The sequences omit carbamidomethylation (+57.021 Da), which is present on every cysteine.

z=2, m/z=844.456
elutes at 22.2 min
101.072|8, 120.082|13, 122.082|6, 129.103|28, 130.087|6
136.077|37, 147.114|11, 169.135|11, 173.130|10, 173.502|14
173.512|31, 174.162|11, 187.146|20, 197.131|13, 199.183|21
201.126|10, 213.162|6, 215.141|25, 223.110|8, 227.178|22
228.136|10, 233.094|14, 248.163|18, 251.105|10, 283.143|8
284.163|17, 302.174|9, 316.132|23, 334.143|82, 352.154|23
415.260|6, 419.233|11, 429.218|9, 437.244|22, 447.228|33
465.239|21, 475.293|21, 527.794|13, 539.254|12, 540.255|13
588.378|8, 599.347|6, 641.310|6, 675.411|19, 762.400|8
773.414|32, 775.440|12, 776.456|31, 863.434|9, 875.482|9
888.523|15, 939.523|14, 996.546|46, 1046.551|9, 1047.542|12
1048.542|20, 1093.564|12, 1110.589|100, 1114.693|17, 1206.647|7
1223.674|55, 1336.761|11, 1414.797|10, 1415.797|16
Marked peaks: y1 (147.114) | y2 (248.163) | y4 (475.293) | y5 (588.378) | y6 (675.411) | y7 (776.456) | y8 (939.523) | y9 (996.546) | y10 (1110.589) | y11 (1223.674) | y12 (1336.761) | b2 (251.105) | b3 (352.154) | b4 (465.239) | y1-H2O (129.103) | y1-NH3 (130.087) | y10-NH3 (1093.564) | y11-NH3 (1206.647) | b2-H2O (233.094) | b3-H2O (334.143) | b4-H2O (447.228) | a2 (223.110) | a4 (437.244) | int. SL-CO (173.130) | int. TL-CO (187.146) | int. TL-H2O (197.131) | int. LI-CO (199.183) | int. SL (201.126) | int. TL (215.141) | int. LI (227.178) | int. IN (228.136) | int. STL-H2O (284.163) | int. STL (302.174) | int. STLI (415.260) | immonium Y (136.077)
Peptide call: YSTLINGYTSLNITK
Match confidence: 0.99
Chemical formula: C76H122N18O25
Intensity explained: 68%
Cleavages seen: 12 of 14
Observed mass: 1686.897 Da
Stretches of unproven order: Y1-S2, N12-I13

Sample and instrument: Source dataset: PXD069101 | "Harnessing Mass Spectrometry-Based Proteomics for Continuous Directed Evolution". Taxon: Saccharomyces cerevisiae. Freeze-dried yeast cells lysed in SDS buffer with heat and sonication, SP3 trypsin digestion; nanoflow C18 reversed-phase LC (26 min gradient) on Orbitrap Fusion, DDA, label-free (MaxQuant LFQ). Enzymatic digestion was performed using trypsin. Ions fragmented via HCD.